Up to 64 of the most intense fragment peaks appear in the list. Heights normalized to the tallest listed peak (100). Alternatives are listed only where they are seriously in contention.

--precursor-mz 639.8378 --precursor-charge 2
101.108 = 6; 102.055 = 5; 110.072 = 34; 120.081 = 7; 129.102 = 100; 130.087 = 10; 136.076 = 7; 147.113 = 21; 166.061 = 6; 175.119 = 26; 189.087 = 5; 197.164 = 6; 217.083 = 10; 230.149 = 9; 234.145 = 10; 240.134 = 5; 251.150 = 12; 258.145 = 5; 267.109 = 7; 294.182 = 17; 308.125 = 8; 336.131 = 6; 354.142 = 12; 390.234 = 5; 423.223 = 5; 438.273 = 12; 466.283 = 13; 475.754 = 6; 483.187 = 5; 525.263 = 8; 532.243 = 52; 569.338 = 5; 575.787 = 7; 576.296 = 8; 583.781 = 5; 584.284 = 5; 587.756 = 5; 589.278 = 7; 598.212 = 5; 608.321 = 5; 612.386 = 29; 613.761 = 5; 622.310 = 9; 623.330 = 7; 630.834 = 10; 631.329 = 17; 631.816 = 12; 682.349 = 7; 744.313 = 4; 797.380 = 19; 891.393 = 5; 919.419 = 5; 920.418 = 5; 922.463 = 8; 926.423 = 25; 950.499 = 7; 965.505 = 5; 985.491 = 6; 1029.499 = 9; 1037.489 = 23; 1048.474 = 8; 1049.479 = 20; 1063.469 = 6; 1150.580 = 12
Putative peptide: KIDEQNKEFK
Posterior probability: 0.99
Modified residues: none | Elemental formula: C56H91N15O19 | Monoisotopic mass: 1277.6616 Da | Protein match: Unconventional myosin-Vb (MYO5B, Q9ULV0) | Position in protein: 933-942 | Taxon: Homo sapiens
Labelled peaks: 129.102 y1-H2O+; 1037.489 y8+; 147.113 y1+; 631.329 parent-NH3++; 294.182 y2+; 1150.580 y9+; 130.087 y1-NH3+; 630.834 parent-H2O++; 922.463 y7+; 120.081 imm F; 575.787 y9++; 101.108 a1+; 985.491 b8+; 102.055 imm E; 423.223 y3+

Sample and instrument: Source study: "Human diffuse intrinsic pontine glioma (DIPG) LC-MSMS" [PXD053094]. The sample analysed here came from Homo sapiens. The sample: material: anti-Flag immunoprecipitate from whole-cell lysate; extract: Flag affinity pull-down, SDS-PAGE gel bands. Peptides were generated by digestion with trypsin. The instrument was Q Exactive HF, and the fragmentation method was HCD.